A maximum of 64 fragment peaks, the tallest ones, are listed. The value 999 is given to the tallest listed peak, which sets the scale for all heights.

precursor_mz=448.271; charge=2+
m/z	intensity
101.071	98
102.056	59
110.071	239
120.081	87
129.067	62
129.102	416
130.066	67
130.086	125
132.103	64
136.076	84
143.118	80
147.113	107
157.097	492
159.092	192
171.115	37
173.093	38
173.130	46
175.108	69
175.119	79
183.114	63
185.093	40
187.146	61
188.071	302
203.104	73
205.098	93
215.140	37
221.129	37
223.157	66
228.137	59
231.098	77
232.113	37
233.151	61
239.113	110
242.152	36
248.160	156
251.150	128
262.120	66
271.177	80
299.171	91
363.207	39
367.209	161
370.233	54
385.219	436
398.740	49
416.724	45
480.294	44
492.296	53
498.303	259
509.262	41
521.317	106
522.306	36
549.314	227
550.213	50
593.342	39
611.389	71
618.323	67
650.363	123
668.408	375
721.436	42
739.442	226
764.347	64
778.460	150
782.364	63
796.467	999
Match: VGAGIIHTK (very strong)
Theoretical neutral mass: 894.5287 Da | Cleavages seen: 8 of 8 | Measured neutral mass: 894.527 Da
Labelled peaks: {"y8": 796.467, "b2": 157.097, "y3": 385.219, "a2": 129.102, "y6": 668.408, "y4": 498.303, "immonium H": 110.071, "y7": 739.442, "y3-H2O": 367.209, "y2": 248.160, "y8-H2O": 778.460, "IH internal": 251.150, "y1-NH3": 130.086, "HT internal": 239.113, "y1": 147.113, "GA-CO internal": 101.071, "GAGI internal": 299.171, "GI-CO internal": 143.118, "y5": 611.389, "IH-CO internal": 223.157, "GA internal": 129.067, "b3": 228.137, "y8++": 398.740, "y4-H2O": 480.294, "y7-H2O": 721.436, "GI internal": 171.115, "AGI internal": 242.152}

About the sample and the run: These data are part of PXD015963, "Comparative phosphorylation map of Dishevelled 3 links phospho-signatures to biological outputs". Sample species: Homo sapiens. Conditions of this sample: strain: HEK293T; material: cells, anti-FLAG immunoprecipitate (DVL3 gel band); genotype: FLAG-DVL3 overexpression; treatment: RIPK4 co-expression; extract: unenriched digest. For digestion, trypsin was used. Setup: LTQ Orbitrap Elite, HCD.